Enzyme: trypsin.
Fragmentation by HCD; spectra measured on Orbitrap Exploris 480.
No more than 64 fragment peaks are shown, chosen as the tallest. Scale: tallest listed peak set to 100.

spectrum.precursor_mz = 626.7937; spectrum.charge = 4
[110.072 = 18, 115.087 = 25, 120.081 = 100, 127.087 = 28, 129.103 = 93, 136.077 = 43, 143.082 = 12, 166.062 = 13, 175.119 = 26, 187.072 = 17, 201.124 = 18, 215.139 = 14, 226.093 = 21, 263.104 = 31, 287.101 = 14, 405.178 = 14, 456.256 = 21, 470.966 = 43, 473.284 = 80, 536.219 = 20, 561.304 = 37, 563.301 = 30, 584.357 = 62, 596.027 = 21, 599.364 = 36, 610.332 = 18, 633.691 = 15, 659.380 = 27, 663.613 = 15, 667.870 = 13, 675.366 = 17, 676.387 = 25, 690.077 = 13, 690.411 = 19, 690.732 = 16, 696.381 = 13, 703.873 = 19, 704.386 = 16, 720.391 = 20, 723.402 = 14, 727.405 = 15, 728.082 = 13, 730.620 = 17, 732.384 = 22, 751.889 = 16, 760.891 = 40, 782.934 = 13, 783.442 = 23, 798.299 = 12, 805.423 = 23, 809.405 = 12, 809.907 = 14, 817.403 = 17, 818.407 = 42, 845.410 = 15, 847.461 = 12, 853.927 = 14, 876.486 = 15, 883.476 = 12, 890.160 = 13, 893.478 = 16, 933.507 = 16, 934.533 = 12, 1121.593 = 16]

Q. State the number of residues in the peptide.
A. 24 residues in total.

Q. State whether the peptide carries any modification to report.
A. No.

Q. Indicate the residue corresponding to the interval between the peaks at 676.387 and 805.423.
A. Here the gap is 129.036, a match for glutamate (E) with its residue mass of 129.043.

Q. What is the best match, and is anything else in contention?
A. AAFDMFDADGGGDISTKELGTVMR
P(correct): 0.99

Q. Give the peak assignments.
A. 120.08 -> imm F, 818.41 -> y16²⁺, 760.89 -> y15²⁺, 561.30 -> y10²⁺, 563.30 -> y5, 175.12 -> y1, 676.39 -> y6, 115.09 -> a2, 805.42 -> y7, 732.38 -> y14²⁺, 536.22 -> b5, 703.87 -> y13²⁺, 675.37 -> y12²⁺, 751.89 -> y15-H2O²⁺, 933.51 -> y8, 1121.59 -> y10, 845.41 -> y17-NH3²⁺, 287.10 -> internal DGGG, 405.18 -> b4, 853.93 -> y17²⁺, 809.91 -> y16-NH3²⁺, 143.08 -> b2, 798.30 -> b7, 809.41 -> y16-H2O²⁺

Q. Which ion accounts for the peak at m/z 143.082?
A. The peak at m/z 143.082 comes from b2, that is, the first 2 residues (AA), charge 1+.

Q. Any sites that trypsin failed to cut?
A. Yes; the enzyme missed 1, after K17.

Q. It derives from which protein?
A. Calglandulin (TNNC2, A0A6J0URS6, Pogona vitticeps), residues 99 to 122.

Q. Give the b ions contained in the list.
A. b2, b4, b5 and b7.